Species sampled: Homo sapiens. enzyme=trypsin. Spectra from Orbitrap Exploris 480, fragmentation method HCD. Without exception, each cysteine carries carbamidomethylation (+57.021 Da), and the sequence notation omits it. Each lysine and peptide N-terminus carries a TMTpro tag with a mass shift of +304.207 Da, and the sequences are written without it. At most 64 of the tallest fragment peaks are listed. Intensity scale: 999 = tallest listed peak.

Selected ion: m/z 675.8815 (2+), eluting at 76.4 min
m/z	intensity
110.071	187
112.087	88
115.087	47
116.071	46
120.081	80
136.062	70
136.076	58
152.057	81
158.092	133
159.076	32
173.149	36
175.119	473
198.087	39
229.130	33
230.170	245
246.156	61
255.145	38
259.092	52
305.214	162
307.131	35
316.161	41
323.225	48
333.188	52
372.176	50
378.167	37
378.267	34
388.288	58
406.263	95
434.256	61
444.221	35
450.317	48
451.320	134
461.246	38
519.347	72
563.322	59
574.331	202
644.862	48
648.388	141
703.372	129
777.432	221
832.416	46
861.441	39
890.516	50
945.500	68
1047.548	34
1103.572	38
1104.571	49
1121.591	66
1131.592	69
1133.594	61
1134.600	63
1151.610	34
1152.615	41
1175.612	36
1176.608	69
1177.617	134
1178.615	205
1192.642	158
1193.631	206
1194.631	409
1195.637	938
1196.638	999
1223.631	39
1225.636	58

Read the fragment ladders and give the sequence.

The 2+ precursor at m/z 675.8815 corresponds to a neutral mass of 1349.748 Da.

y ions read from the C-terminal end; the starting point is water plus a proton (19.018):
y1 175.119: +156.101 = R
y2 246.156: +71.037 = A
y3 333.188: +87.032 = S
y4 461.246: +128.058 = Q
y5 574.331: +113.085 = L/I
y6 703.372: +129.041 = E
y7 832.416: +129.044 = E
y8 945.500: +113.084 = L/I
Spacing between the final y ion and MH+: 405.26 = T with the terminal +304.21

b series (read from the N-terminus; start 1.007, a proton):
b1 406.263: +405.256 = T with the terminal +304.21
b2 519.347: +113.084 = L/I
b3 648.388: +129.041 = E
b4 777.432: +129.044 = E
b5 890.516: +113.084 = L/I

Matched peptide: TLEELQSAR. Calculated mass: 1349.748 Da. The steps do not tell L from I, so the letters chosen there are not shown by the ladders.

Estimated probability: 99%
Ion assignments: 175.119 = y1, 777.432 = b4, 574.331 = y5, 305.214 = cleaved tag, 648.388 = b3, 158.092 = y1-NH3, 703.372 = y6, 406.263 = b1, 112.087 = R-NH3 immonium, 519.347 = b2, 945.500 = y8, 246.156 = y2, 333.188 = y3, 890.516 = b5, 372.176 = internal LEE, 832.416 = y7, 316.161 = y3-NH3, 461.246 = y4, 444.221 = y4-NH3, 378.267 = a1, 229.130 = y2-NH3